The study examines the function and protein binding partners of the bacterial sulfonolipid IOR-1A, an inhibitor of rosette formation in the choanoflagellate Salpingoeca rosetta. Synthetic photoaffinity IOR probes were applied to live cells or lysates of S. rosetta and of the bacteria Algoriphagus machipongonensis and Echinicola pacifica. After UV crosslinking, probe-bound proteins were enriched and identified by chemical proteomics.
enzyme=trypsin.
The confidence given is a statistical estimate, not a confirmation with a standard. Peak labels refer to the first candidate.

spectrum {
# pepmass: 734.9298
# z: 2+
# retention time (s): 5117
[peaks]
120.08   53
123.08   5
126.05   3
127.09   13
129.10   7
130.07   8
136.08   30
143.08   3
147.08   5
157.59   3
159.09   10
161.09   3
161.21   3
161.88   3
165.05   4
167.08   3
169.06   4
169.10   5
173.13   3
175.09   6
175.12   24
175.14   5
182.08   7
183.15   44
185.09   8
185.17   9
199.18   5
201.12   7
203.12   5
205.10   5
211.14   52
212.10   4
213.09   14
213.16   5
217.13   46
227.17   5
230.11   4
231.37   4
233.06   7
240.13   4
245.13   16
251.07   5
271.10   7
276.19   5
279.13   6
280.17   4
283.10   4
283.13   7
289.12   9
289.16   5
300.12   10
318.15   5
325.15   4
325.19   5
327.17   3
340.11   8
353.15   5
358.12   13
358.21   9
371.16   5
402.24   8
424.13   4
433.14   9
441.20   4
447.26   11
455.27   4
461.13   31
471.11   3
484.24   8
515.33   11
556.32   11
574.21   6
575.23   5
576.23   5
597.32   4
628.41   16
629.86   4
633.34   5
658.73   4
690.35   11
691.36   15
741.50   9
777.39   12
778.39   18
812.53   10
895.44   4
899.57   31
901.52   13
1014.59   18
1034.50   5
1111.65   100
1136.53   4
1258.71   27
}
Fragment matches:
  175.12 y1
  289.16 y2
  402.24 y3
  515.33 y4
  628.41 y5
  741.50 y6
  812.53 y7
  899.57 y8
  1014.59 y9
  1111.65 y10
  556.32 y10++
  1258.71 y11
  629.86 y11++
  211.14 b2
  358.21 b3
  455.27 b4
  183.15 a2
  185.09 internal-PD-CO
  199.18 internal-II-CO
  213.09 internal-PD
  217.13 internal-PF-CO
  227.17 internal-II
  245.13 internal-PF
  300.12 internal-PDS
  371.16 internal-PDSA
  484.24 internal-PDSAI
  597.32 internal-PDSAII
  120.08 imm(F)
Likeliest peptide: LPFPDSAIILLNR
Reliability: high, 99%
Next best: none close
Mods: none
Molecular formula: C69H113N17O18
Precursor mass error: +0.1 ppm
Backbone bonds with an ion: 11 of 12
From protein: Carrier domain-containing protein (PTSG_11594, F2TWN1)
Location: 844-856